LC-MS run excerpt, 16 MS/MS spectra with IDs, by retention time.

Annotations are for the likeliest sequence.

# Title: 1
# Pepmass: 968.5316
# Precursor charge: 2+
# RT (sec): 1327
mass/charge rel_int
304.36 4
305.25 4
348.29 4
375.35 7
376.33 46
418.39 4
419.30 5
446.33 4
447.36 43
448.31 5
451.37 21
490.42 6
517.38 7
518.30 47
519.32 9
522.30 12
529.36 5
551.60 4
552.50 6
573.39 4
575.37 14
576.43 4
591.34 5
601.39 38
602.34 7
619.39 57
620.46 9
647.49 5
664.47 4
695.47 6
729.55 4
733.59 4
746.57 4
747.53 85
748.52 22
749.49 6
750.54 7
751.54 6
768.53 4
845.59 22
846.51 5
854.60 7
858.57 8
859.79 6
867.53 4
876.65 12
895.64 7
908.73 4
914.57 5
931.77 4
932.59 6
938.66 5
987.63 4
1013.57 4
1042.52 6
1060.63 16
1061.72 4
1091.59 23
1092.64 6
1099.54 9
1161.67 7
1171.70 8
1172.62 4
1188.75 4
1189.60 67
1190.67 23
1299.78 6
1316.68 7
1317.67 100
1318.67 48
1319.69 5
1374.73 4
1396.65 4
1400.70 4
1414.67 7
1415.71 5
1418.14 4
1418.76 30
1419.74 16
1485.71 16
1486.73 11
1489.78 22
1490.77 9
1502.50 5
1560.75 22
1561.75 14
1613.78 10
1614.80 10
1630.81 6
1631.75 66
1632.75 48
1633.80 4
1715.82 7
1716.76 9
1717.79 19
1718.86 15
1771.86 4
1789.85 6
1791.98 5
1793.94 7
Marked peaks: 1317.67 y9, 747.53 y4, 1189.60 b9, 619.39 b4, 1318.67 y9 M+1, 518.30 b3, 376.33 b1, 447.36 b2, 601.39 b4-H2O, 1418.76 y10, 1190.67 b9 M+1, 1091.59 y7, 748.52 y4 M+1, 1560.75 y12, 1489.78 y11, 845.59 b6, 451.37 y1, 1060.63 b8, 1419.74 y10 M+1, 1485.71 b12, 1561.75 y12 M+1, 522.30 y2, 876.65 y5, 1486.73 b12 M+1, 519.32 b3 M+1, 1490.77 y11 M+1, 620.46 b4 M+1, 1171.70 b9-H2O, 858.57 y5-H2O, 1161.67 a9, 602.34 b4-H2O M+1, 1414.67 b11, 490.42 a3, 1092.64 y7 M+1, 932.59 b7, 1042.52 b8-H2O, 1299.78 y9-H2O, 591.34 a4, 914.57 b7-H2O, 1415.71 b11 M+1, 846.51 b6 M+1, 448.31 b2 M+1, 419.30 a2, 729.55 y4-H2O, 1061.72 b8 M+1, 987.63 y6-NH3, 1396.65 b11-H2O, 1400.70 y10-H2O, 348.29 a1
Proposed peptide: [iTRAQ8plex]-AAATPESQEPQAK[iTRAQ8plex]
How sure: confident, 99%

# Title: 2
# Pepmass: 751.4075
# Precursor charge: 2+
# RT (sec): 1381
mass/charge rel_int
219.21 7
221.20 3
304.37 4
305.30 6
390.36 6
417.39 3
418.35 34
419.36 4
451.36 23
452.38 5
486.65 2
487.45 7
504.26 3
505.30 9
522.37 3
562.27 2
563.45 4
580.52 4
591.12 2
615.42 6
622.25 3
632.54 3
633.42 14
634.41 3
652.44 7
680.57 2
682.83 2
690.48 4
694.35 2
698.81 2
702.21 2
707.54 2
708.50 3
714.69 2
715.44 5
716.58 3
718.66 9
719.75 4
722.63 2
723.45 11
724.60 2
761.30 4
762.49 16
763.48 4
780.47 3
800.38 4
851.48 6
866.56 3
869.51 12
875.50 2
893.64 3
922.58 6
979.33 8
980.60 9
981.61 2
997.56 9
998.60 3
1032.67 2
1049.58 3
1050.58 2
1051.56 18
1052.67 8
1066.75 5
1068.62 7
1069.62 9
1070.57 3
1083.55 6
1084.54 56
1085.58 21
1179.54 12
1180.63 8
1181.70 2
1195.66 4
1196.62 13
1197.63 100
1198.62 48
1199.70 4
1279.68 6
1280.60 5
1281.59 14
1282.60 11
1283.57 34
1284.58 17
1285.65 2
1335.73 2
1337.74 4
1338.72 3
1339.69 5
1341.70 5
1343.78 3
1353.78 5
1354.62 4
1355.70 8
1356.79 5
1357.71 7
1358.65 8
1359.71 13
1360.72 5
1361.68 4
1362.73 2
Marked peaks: 1084.54 y6, 418.35 b1, 451.36 y1, 1085.58 y6 M+1, 1051.56 b6, 762.49 b4, 633.42 b3, 869.51 y4, 723.45 y3-NH3, 997.56 y5, 505.30 b2, 980.60 y5-NH3, 1052.67 b6 M+1, 487.45 b2-H2O, 851.48 y4-H2O, 390.36 a1, 922.58 b5, 615.42 b3-H2O, 452.38 y1 M+1, 419.36 b1 M+1, 763.48 b4 M+1, 580.52 y2, 563.45 y2-NH3, 634.41 b3 M+1, 998.60 y5 M+1, 981.61 y5-NH3 M+1, 724.60 y3-NH3 M+1
Proposed peptide: [iTRAQ8plex]-LSQEC[Carbamidomethyl]EK[iTRAQ8plex]
How sure: confident, 98%

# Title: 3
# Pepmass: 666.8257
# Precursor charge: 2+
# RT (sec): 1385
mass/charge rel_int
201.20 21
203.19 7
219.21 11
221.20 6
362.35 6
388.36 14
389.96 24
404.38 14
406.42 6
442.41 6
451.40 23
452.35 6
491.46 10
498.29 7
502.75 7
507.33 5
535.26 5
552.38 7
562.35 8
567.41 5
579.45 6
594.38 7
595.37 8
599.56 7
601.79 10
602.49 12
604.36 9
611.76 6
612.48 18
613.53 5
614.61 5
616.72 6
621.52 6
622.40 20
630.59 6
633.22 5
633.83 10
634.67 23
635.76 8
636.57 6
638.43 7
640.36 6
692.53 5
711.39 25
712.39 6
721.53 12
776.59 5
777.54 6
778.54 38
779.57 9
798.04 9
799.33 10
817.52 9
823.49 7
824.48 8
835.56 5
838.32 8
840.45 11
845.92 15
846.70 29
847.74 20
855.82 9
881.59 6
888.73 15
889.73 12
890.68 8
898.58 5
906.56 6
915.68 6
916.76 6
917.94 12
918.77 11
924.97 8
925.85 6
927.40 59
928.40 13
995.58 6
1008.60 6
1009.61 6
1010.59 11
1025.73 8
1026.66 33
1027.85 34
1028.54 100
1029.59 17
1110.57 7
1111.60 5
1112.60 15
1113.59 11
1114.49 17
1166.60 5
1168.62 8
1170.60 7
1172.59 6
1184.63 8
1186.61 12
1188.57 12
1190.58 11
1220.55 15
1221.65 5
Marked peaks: 927.40 y7, 711.39 y5, 622.40 b3, 612.48 y4, 928.40 y7 M+1, 721.53 b4, 840.45 y6, 604.36 b3-H2O, 817.52 b5-H2O, 595.37 y4-NH3, 823.49 y6-NH3, 498.29 y3, 712.39 y5 M+1, 406.42 b1, 995.58 b6, 613.53 y4 M+1, 835.56 b5
Proposed peptide: [iTRAQ8plex]-TSEVNC[Carbamidomethyl]YR
How sure: probable, 90%

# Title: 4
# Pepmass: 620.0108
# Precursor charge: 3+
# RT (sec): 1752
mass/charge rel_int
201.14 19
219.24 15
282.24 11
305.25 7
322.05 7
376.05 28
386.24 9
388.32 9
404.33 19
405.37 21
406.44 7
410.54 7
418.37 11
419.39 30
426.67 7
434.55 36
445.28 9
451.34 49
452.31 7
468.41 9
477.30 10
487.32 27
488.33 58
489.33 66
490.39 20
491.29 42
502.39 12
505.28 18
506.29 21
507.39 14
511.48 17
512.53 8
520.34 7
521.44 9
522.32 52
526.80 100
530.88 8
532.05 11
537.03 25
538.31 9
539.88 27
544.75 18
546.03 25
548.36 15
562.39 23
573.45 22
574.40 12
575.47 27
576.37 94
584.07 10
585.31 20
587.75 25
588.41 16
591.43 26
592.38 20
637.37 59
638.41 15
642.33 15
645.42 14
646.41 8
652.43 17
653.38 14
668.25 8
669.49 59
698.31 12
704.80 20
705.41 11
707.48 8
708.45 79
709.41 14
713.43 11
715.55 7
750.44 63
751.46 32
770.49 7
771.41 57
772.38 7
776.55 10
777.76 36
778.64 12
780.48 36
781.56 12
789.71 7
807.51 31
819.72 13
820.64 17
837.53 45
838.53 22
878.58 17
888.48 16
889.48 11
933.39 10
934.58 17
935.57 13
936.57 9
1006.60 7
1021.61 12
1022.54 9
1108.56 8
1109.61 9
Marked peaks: 489.33 b2, 750.44 y4, 837.53 b5 or y5, 780.48 b4, 751.46 y4 M+1, 419.39 y5 2+ or b5 2+, 539.88 y8 2+, 490.39 b2 M+1, 934.58 b6, 511.48 y7 2+ or b7 2+, 652.43 b3, 653.38 y3, 935.57 b6 M+1, 502.39 b7-H2O 2+ or y7-H2O 2+, 781.56 b4 M+1, 1021.61 y7 or b7, 538.31 y2, 1108.56 b8, 530.88 y8-H2O 2+, 520.34 y2-H2O
Proposed peptide: [iTRAQ8plex]-AIYQGPSSPDK[iTRAQ8plex]S
How sure: confident, 99%

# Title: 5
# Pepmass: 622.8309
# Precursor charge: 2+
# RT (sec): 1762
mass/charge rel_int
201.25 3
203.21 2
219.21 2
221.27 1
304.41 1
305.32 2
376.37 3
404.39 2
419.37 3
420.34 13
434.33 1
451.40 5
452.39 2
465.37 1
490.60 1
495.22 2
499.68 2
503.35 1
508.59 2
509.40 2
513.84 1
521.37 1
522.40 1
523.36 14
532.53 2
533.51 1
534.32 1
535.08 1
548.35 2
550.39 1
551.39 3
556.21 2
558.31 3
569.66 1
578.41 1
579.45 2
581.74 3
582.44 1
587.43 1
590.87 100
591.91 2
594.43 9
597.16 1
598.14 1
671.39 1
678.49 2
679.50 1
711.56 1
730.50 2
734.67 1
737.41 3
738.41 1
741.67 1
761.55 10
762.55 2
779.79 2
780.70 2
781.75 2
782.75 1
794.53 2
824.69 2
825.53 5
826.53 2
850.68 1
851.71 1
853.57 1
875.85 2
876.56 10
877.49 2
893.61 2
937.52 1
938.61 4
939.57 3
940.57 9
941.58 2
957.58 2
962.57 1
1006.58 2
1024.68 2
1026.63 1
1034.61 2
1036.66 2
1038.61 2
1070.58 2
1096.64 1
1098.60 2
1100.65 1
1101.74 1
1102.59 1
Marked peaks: 420.34 b1, 940.57 b5-NH3, 825.53 y6, 451.40 y3, 794.53 b4, 579.45 y4, 941.58 b5-NH3 M+1, 826.53 y6 M+1
Proposed peptide: [iTRAQ8plex]-DM[Oxidation]VQYLR
How sure: probable, 90%

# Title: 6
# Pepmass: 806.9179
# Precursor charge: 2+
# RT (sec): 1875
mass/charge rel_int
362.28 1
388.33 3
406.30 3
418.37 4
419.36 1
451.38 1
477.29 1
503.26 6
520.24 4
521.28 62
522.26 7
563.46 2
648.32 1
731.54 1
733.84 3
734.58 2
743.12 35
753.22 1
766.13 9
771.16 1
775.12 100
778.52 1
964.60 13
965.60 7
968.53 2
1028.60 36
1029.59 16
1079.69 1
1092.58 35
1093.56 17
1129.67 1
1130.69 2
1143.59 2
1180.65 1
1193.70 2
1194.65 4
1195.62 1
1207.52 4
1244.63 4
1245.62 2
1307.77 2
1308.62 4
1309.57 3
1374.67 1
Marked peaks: 521.28 b2, 1092.58 y10, 1093.56 y10 M+1, 522.26 b2 M+1, 503.26 b2-H2O, 1207.52 y11, 406.30 b1
Proposed peptide: [iTRAQ8plex]-TDPSIM[Oxidation]GGM[Oxidation]IVR
How sure: probable, 90%

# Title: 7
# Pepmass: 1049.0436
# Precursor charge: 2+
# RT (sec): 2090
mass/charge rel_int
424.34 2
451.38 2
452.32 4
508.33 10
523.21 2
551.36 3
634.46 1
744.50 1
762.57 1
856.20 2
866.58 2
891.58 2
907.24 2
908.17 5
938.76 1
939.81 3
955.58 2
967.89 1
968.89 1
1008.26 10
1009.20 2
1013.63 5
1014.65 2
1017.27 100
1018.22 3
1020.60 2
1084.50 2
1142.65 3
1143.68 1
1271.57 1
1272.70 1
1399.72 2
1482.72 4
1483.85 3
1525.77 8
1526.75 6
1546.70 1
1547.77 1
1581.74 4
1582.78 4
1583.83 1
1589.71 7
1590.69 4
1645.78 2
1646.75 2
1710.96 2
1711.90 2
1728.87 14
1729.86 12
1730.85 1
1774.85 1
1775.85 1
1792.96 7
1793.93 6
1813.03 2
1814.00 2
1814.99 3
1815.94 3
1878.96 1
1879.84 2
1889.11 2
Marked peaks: 508.33 y2, 1589.71 b10, 1013.63 y6, 452.32 b1, 1590.69 b10 M+1, 1142.65 y7, 551.36 b2, 1645.78 y11, 1014.65 y6 M+1, 1084.50 b6, 1143.68 y7 M+1
Proposed peptide: [iTRAQ8plex]-FVM[Oxidation]QEEFSRDGK[iTRAQ8plex]
How sure: probable, 90%

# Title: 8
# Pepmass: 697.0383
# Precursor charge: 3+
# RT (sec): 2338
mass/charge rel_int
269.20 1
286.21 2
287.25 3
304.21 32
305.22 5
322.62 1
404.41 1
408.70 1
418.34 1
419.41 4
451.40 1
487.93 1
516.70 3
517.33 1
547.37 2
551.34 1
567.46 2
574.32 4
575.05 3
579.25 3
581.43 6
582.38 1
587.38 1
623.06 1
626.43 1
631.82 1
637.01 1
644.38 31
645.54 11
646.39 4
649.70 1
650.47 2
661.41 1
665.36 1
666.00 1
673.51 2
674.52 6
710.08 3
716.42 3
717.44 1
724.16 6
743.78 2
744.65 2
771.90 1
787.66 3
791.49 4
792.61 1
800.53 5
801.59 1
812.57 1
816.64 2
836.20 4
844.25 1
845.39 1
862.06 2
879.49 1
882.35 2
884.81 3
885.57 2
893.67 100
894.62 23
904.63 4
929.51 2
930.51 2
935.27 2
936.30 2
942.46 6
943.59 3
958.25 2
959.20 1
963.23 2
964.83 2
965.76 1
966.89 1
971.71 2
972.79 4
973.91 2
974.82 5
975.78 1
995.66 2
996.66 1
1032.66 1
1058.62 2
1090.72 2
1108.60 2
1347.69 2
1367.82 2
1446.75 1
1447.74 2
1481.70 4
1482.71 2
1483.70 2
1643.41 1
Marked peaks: 893.67 b13 2+, 304.21 y2, 942.46 y8, 904.63 b5, 574.32 b7 2+, 791.49 b4, 943.59 y8 M+1, 787.66 b11 2+, 716.42 y6, 287.25 y2-NH3, 579.25 b2, 958.25 b14 2+, 792.61 b4 M+1, 717.44 y6 M+1
Proposed peptide: [iTRAQ8plex]-NC[Carbamidomethyl]VLLSRPEISPDER
How sure: confident, 99%

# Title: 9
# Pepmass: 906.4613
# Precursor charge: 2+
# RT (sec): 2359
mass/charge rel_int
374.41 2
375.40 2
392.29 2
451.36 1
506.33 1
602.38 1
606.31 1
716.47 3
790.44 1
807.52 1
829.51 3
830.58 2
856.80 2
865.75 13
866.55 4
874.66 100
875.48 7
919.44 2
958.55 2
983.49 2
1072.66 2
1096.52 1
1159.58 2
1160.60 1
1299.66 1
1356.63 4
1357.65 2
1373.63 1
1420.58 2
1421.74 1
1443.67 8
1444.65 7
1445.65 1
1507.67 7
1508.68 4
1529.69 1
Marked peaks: 829.51 y7, 716.47 y6, 1159.58 y10, 830.58 y7 M+1, 983.49 b7, 392.29 b1, 506.33 b3, 602.38 y5, 1160.60 y10 M+1, 1096.52 b8
Proposed peptide: [iTRAQ8plex]-SGGM[Oxidation]SNELNNIISR
How sure: probable, 90%

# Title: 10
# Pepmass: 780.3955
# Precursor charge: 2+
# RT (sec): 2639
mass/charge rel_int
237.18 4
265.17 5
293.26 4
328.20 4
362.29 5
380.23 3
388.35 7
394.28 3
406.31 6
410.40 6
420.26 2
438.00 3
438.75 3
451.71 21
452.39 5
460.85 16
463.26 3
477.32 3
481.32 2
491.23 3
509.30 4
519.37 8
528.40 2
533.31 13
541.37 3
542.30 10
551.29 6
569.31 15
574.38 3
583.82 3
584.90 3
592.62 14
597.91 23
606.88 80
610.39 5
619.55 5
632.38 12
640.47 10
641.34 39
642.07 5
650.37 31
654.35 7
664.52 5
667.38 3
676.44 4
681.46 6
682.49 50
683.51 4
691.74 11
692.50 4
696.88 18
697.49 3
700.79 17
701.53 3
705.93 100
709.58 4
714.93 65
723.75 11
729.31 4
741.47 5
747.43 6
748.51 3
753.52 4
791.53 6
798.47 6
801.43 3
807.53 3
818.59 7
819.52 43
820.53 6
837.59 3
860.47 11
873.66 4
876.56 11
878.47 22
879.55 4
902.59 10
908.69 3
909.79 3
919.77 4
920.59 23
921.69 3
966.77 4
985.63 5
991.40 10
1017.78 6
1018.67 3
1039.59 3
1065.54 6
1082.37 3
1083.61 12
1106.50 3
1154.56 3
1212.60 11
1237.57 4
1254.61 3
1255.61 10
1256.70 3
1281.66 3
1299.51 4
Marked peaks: 705.93 b9-H2O 2+, 606.88 b7 2+, 714.93 b9 2+, 682.49 b3, 819.52 b4, 641.34 b8-H2O 2+, 650.37 b8 2+, 920.59 b5, 878.47 y7, 460.85 b5 2+, 569.31 b2, 1083.61 b6, 860.47 y7-H2O, 1212.60 b7, 902.59 b5-H2O, 991.40 y8, 640.47 y5, 542.30 b6 2+, 551.29 b2-H2O, 406.31 b1, 791.53 a4, 820.53 b4 M+1, 1065.54 b6-H2O, 741.47 y6, 664.52 b3-H2O, 683.51 b3 M+1, 879.55 y7 M+1, 801.43 b4-H2O, 1154.56 y9, 1281.66 b8-H2O, 477.32 y4, 541.37 a2, 921.69 b5 M+1
Proposed peptide: [iTRAQ8plex]-TYLHTYESEI
How sure: confident, 99%

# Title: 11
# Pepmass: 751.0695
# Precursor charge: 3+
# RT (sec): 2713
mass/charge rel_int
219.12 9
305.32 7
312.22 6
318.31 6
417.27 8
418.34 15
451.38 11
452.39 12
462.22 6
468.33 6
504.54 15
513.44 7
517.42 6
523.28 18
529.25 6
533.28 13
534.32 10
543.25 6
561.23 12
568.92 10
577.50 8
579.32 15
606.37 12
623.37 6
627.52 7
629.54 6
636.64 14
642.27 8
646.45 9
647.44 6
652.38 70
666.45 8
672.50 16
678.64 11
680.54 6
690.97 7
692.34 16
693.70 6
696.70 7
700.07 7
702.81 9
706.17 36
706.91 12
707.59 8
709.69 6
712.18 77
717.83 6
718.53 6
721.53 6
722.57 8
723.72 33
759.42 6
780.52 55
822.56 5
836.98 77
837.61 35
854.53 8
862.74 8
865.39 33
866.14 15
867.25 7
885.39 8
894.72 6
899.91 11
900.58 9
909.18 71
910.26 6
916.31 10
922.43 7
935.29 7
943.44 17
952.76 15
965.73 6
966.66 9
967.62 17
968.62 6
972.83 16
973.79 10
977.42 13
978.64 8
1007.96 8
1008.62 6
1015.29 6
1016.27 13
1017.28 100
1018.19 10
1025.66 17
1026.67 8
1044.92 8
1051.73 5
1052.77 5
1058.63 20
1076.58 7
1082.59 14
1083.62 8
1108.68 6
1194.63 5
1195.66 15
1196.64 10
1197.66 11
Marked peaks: 1017.28 b13 2+, 836.98 b9 2+, 909.18 b11 2+, 780.52 a2 or b8 2+, 865.39 b10 2+, 1058.63 b14-H2O 2+, 692.34 y7, 952.76 b12 2+, 579.32 y6, 706.91 b7 2+, 561.23 y6-H2O, 568.92 b5 2+, 219.12 y2, 417.27 y4-H2O, 1008.62 b4
Proposed peptide: [iTRAQ8plex]-K[iTRAQ8plex]ATVQM[Oxidation]EFLGSSETV
How sure: confident, 99%

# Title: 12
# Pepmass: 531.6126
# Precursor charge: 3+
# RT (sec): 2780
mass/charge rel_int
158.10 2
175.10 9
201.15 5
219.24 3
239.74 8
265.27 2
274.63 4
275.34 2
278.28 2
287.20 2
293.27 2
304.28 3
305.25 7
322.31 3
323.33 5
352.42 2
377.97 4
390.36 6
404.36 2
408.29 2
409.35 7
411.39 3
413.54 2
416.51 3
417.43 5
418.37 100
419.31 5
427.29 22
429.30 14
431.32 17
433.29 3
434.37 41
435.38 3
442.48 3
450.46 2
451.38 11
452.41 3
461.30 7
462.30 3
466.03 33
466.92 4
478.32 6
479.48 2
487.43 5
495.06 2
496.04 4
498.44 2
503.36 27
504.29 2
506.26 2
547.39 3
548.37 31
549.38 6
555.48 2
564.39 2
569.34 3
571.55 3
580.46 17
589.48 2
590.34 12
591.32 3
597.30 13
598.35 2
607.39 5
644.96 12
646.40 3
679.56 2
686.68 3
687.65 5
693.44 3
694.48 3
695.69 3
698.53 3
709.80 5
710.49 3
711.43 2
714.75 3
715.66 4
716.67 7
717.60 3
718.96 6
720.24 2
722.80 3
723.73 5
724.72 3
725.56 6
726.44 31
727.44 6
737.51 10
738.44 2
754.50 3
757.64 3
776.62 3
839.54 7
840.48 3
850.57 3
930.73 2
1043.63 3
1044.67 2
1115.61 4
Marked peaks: 434.37 b1 or y6 2+, 726.44 b3, 580.46 y8 2+, 597.30 b2, 590.34 y4-NH3, 737.51 y5-NH3, 175.10 y1, 239.74 y3 2+, 839.54 b4, 478.32 y3, 727.44 b3 M+1, 607.39 y4, 1115.61 b6, 754.50 y5, 569.34 a2, 840.48 b4 M+1, 591.32 y4-NH3 M+1, 479.48 y3 M+1, 738.44 y5-NH3 M+1, 598.35 b2 M+1
Proposed peptide: [iTRAQ8plex]-EYELFEFRR
How sure: confident, 99%

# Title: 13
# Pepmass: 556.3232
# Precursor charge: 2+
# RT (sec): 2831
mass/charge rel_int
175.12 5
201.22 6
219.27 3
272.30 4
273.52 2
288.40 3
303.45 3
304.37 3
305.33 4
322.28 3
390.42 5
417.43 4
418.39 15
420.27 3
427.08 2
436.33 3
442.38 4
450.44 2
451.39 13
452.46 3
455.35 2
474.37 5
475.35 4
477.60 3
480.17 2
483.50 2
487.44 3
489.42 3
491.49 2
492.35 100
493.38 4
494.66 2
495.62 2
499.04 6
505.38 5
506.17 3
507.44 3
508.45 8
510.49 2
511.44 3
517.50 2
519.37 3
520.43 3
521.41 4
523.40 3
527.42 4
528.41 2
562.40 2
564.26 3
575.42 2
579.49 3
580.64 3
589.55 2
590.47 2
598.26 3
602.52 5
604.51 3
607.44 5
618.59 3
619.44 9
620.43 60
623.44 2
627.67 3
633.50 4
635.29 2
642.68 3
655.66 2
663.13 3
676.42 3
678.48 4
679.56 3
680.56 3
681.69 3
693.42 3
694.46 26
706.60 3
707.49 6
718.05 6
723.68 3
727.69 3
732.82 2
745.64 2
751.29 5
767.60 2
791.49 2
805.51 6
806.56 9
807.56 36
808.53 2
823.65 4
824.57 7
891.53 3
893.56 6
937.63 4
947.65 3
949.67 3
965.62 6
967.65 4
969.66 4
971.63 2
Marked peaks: 492.35 y4, 620.43 b3, 694.46 y6, 418.39 b1, 806.56 b5-H2O, 824.57 b5, 175.12 y1, 607.44 y5, 602.52 b3-H2O, 390.42 a1, 505.38 b2, 493.38 y4 M+1, 937.63 b6, 487.44 b2-H2O, 676.42 y6-H2O
Proposed peptide: [iTRAQ8plex]-LSDFGIR
How sure: confident, 99%

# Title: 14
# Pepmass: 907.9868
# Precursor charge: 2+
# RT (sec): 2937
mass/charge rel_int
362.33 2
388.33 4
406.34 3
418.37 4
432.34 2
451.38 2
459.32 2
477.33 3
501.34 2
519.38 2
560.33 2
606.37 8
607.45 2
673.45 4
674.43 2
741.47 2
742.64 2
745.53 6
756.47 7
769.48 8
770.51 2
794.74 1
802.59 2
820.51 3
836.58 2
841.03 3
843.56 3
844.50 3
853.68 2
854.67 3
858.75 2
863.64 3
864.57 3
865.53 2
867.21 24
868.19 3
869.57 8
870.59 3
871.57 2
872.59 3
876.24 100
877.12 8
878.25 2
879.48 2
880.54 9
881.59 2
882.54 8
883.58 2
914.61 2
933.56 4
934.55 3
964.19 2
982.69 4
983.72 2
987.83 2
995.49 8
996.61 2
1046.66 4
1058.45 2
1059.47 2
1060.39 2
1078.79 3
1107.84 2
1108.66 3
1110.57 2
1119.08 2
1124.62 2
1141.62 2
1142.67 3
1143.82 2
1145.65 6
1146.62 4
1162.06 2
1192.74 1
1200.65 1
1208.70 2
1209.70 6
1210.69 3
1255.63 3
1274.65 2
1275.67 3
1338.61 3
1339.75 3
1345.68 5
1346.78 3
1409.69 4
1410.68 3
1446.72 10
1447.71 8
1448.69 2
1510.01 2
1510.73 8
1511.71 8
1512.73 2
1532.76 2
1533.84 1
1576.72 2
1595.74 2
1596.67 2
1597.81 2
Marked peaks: 769.48 b4, 882.54 b5, 1511.71 b10, 606.37 b3, 995.49 b6, 1209.70 y9, 673.45 y5, 933.56 y7, 1046.66 y8, 1409.69 y11, 864.57 b5-H2O, 1410.68 y11 M+1, 1210.69 y9 M+1, 477.33 b2, 820.51 y6, 1142.67 b7, 406.34 b1, 934.55 y7 M+1, 1255.63 b8, 883.58 b5 M+1, 996.61 b6 M+1, 770.51 b4 M+1, 674.43 y5 M+1, 607.45 b3 M+1, 1512.73 b10 M+1, 560.33 y4, 1143.82 b7 M+1
Proposed peptide: [iTRAQ8plex]-TAEYILM[Oxidation]LQQER
How sure: confident, 99%

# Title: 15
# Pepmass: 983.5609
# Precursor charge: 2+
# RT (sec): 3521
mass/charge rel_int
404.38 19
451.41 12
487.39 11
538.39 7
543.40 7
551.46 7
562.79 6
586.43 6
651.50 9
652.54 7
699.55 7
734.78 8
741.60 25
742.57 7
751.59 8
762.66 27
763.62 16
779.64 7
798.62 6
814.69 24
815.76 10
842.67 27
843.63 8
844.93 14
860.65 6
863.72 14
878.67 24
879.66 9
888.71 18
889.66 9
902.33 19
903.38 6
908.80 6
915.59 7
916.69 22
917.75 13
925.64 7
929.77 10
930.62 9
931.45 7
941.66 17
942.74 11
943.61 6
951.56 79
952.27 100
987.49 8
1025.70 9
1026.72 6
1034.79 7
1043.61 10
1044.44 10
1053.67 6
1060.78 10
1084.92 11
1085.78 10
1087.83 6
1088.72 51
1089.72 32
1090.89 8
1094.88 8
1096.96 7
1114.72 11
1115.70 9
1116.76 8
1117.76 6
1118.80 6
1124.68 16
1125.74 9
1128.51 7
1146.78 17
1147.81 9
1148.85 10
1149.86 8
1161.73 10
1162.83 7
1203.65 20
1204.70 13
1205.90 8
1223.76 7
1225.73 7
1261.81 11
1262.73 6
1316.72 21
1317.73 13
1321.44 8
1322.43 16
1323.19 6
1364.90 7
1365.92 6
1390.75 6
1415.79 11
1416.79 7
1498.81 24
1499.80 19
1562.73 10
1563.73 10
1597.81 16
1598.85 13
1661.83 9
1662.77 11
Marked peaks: 1088.72 y10, 1089.72 y10 M+1, 842.67 y8, 741.60 y7, 878.67 b5, 1316.72 y12, 1203.65 y11, 404.38 b1, 941.66 y9, 1124.68 b7, 1204.70 y11 M+1, 1317.73 y12 M+1, 942.74 y9 M+1, 1415.79 y13, 1562.73 y14, 1563.73 y14 M+1, 879.66 b5 M+1, 1025.70 b6, 1125.74 b7 M+1, 843.63 y8 M+1, 1416.79 y13 M+1, 543.40 y5, 1225.73 b8, 742.57 y7 M+1, 551.46 b2, 1026.72 b6 M+1, 860.65 b5-H2O
Proposed peptide: [iTRAQ8plex]-VM[Oxidation]VLDFVTPTPLGTR
How sure: probable, 90%

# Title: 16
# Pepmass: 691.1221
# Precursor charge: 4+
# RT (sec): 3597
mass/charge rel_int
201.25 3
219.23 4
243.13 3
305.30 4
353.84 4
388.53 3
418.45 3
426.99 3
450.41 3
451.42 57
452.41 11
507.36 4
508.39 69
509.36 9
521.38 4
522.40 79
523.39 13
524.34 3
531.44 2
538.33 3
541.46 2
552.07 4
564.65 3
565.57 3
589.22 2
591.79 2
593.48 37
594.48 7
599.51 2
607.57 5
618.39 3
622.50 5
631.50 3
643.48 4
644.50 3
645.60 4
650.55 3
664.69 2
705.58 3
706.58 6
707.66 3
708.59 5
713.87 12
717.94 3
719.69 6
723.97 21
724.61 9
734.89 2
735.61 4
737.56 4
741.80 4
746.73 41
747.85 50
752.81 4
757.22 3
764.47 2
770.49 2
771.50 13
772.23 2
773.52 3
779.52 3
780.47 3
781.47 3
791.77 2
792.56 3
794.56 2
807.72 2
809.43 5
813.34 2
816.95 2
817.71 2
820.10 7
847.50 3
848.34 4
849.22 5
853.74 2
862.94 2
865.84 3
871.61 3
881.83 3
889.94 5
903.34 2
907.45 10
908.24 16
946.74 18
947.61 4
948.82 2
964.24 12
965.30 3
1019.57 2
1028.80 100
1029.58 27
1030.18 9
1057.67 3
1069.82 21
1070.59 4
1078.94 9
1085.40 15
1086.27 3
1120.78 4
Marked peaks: 1028.80 b15 2+, 522.40 y2, 451.42 y1, 593.48 y3, 946.74 y14-H2O 2+, 1085.40 b16 2+, 523.39 y2 M+1, 964.24 b14 2+, 452.41 y1 M+1, 907.45 b13 2+, 594.48 y3 M+1, 706.58 y4, 618.39 b3, 707.66 y4 M+1, 781.47 b4, 531.44 b2
Proposed peptide: [iTRAQ8plex]-LLSYASYC[Carbamidomethyl]IEHGDLELAAK[iTRAQ8plex]
How sure: confident, 99%

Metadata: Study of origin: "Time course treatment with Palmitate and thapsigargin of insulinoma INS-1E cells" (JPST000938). Sample organism: Rattus rattus. Recorded for this sample: material: INS-1E insulinoma cells; strain: INS-1E. The proteins had been digested by trypsin. These are CID spectra acquired on LTQ Orbitrap Velos. Fragment masses are of low resolution, good to about 0.5 m/z.